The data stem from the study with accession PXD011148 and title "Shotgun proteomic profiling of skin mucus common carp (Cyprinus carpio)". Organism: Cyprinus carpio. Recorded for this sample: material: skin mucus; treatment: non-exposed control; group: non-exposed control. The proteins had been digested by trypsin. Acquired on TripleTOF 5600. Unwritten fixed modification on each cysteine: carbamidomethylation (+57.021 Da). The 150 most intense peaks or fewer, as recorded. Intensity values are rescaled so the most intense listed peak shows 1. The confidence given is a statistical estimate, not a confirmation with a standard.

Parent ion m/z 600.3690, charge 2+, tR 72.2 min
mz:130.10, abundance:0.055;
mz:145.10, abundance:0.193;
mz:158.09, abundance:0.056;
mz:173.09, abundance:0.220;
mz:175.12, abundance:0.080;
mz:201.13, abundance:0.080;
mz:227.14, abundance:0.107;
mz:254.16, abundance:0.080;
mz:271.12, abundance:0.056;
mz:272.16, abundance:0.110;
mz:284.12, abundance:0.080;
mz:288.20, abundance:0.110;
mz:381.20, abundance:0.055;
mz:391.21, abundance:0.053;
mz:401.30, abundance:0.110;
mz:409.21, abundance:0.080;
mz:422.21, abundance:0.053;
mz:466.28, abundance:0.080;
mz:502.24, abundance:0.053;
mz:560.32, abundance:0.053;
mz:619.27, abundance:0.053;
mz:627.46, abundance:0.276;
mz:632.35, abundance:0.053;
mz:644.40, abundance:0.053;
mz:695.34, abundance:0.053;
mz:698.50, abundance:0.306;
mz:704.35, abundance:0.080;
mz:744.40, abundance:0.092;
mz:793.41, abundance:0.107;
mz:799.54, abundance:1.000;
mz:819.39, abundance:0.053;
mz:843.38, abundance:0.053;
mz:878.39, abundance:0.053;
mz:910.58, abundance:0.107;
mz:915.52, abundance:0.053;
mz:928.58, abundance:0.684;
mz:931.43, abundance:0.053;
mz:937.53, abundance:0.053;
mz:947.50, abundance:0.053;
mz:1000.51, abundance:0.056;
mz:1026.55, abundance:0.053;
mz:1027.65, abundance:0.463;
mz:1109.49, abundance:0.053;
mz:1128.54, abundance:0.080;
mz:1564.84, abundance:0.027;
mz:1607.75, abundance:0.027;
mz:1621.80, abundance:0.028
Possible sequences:
  TAVETAILLLR	0.99
Elemental formula: C54H98N14O16
Precursor mass error: -4.2 ppm
Explained intensity: 65%
Cleavages seen: 8 of 10
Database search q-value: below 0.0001
Measured neutral mass: 1198.723 Da
Peaks accounted for:
a2+: 145.10
y1-NH3+: 158.09
b2+: 173.09
y1+: 175.12
b3+: 272.16
y2+: 288.20
y3+: 401.30
b5+: 502.24
y5+: 627.46
y6+: 698.50
y7+: 799.54
y8-H2O+: 910.58
y8+: 928.58
y9+: 1027.65